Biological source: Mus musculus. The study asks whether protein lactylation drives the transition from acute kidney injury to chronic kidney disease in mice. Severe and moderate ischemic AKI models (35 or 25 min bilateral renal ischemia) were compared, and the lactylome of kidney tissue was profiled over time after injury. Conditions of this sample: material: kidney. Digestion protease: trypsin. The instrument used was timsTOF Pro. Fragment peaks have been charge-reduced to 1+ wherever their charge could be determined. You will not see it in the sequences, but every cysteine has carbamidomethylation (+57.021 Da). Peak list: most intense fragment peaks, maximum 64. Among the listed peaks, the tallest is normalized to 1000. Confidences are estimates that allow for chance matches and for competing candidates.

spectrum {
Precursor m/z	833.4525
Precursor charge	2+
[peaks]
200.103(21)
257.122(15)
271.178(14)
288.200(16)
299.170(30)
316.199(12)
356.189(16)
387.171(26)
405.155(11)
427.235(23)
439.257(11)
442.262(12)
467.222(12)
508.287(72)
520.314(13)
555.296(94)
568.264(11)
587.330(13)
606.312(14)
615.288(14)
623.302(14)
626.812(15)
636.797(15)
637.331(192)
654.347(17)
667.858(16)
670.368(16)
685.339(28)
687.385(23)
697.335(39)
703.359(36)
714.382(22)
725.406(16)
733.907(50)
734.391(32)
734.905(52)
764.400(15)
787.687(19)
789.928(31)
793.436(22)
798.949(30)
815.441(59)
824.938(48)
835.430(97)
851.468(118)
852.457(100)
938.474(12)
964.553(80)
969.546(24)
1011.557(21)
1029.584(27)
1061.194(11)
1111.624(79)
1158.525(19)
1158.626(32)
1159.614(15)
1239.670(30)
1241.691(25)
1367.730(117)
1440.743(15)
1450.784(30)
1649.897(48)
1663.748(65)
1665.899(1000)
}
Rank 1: AQVQQFLK(hib)EGYLR
Match probability: 90%
Modified residues: hydroxyisobutyrylation on K8
Theoretical neutral mass: 1664.8886 Da
Cleavages seen: 9 of 12
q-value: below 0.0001
Order not fixed by the main ion series: A1-Q2, G10-Y11, L12-R13
Peaks accounted for:
200.103  b2
271.178  a3
288.200  y2
299.170  b3
427.235  b4
508.287  y4
555.296  b5
637.331  y5
685.339  b6-NH3
733.907  y11 2+
815.441  b7
824.938  p-NH3 2+
851.468  y6
964.553  y7
1011.557  b8-H2O
1029.584  b8
1111.624  y8
1158.626  b9
1239.670  y9
1367.730  y10
1665.899  p